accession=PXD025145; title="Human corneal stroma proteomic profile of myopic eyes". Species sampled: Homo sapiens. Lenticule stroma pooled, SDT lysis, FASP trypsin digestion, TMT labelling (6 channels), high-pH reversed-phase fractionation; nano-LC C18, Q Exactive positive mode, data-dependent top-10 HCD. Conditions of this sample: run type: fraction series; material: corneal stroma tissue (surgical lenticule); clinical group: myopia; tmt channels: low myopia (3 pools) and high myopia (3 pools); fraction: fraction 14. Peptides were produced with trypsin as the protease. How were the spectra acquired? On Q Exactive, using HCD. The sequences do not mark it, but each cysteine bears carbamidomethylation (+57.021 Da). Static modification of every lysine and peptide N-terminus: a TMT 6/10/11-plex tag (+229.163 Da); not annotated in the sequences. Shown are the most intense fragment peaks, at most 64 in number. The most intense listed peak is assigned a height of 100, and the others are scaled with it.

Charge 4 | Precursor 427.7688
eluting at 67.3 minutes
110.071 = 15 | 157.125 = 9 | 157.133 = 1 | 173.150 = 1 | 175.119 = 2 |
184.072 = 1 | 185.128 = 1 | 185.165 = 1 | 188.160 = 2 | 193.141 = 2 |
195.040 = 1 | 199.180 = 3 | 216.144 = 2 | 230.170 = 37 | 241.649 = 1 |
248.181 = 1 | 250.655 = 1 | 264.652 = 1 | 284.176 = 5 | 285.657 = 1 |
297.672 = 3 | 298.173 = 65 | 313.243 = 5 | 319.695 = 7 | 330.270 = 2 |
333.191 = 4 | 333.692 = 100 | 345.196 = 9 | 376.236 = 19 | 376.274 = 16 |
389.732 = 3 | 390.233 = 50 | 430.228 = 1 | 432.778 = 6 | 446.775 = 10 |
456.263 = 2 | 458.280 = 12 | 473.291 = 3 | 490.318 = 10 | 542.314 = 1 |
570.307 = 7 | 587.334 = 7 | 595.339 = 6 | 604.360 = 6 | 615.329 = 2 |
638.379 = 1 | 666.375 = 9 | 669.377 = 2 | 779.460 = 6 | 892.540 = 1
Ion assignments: y1 (376.274) | y2 (490.318) | y3 (604.360) | b1 (345.196) | b2 (458.280) | b3 (595.339) | b3^2 (298.173) | b4 (666.375) | b4^2 (333.692) | b5 (779.460) | b5^2 (390.233) | b6 (892.540) | b6^2 (446.775) | y2-NH3 (473.291) | y3-NH3 (587.334) | a4 (638.379) | internal-AL-CO (157.133) | internal-AL (185.128) | immonium H (110.071) | intact tag (230.170)
First choice: N[Deamidated]LHALILVNNK
Estimated confidence: 99%
Lower-ranked matches: n/a
Formula: C72[13C]8H136N18[15N]2O20; Theoretical neutral mass: 1707.0449 Da; From protein: Decorin (DCN, P07585); Residues the ladder does not order: L7-V8